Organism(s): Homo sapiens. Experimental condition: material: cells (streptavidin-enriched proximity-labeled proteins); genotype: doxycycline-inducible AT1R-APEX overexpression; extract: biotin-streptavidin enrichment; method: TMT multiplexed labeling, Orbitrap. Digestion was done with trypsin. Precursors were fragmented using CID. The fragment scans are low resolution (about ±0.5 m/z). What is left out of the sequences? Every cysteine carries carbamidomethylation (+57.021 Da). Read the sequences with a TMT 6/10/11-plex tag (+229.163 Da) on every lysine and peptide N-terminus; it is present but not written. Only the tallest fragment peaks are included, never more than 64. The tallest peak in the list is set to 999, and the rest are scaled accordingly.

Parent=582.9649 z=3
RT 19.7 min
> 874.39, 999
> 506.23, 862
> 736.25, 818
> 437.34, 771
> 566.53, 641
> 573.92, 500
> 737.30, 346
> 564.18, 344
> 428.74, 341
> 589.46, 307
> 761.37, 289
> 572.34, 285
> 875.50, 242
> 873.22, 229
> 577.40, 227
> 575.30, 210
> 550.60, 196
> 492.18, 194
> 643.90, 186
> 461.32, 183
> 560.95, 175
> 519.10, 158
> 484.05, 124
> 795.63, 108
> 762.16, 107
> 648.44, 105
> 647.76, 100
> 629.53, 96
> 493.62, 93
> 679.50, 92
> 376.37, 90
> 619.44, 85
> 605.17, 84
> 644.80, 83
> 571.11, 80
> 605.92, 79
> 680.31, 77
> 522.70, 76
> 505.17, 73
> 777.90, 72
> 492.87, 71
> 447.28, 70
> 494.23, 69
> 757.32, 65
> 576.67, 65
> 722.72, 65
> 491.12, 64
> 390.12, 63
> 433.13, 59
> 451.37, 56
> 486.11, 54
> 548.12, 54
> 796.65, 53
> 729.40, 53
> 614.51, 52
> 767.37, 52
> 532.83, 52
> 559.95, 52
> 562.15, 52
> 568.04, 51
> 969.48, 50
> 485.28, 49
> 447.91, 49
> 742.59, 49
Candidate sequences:
1. CEELLHFQASQR - 99%
Modifications: only the fixed ones; Elemental formula: C72[13C]4H120N21[15N]O23S; Precursor mass error: +0.4 ppm; Explained intensity: 51%; Source protein: NF-kappa-B essential modulator (IKBKG, Q9Y6K9); Protein positions: 76-87; Order taken from the database: C1-E2, A9-R12
Fragment matches:
ion	m/z
y4	461.32
y5	589.46
y6	736.25
y7	873.22
y7++	437.34
y8++	493.62
y9++	550.60
b2	519.10
b4	761.37
b5	874.39
b6++	506.23
b8++	643.90
a2	491.12
y11++ or b9++	679.50
y6 isotope	737.30
b5 isotope	875.50